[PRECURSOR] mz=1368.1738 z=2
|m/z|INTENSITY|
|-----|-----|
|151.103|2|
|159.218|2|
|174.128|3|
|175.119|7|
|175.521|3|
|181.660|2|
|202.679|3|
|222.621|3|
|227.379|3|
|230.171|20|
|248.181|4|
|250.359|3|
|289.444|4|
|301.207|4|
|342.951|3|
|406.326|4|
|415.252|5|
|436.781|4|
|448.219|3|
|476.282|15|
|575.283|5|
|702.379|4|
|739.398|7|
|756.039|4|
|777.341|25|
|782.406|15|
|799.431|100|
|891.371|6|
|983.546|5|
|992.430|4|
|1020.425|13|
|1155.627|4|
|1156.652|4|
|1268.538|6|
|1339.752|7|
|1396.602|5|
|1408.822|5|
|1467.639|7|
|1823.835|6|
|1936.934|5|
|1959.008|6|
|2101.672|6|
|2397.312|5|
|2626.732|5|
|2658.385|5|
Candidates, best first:
  (tmt)-ANC(cam)SDNEFTQALTAAIPPESLTR | secure, 99%
Formula: C113[13C]4H188N31[15N]O41S
Precursor error: -3.8 ppm
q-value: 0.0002
From protein: MICOS complex subunit MIC60 (IMMT, Q16891)
Residues the ladder does not order: S4-D5, F8-T9, T13-A14, P18-E19, S20-T22
Annotated peaks: 175.119 = y1; 230.171 = tag ion; 301.207 = b1; 415.252 = b2; 448.219 = internal FTQA; 476.282 = y4; 575.283 = b3; 702.379 = y6; 777.341 = b5; 782.406 = y7-NH3; 799.431 = y7; 891.371 = b6; 983.546 = y9; 992.430 = a7; 1020.425 = b7; 1155.627 = y11; 1268.538 = b9; 1339.752 = y13; 1396.602 = b10; 1467.639 = b11; 1823.835 = b15; 1936.934 = b16; 1959.008 = y18

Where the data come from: Organism(s): Homo sapiens. The peptides come from proteins digested with trypsin. Instrument and fragmentation method: Q Exactive, HCD.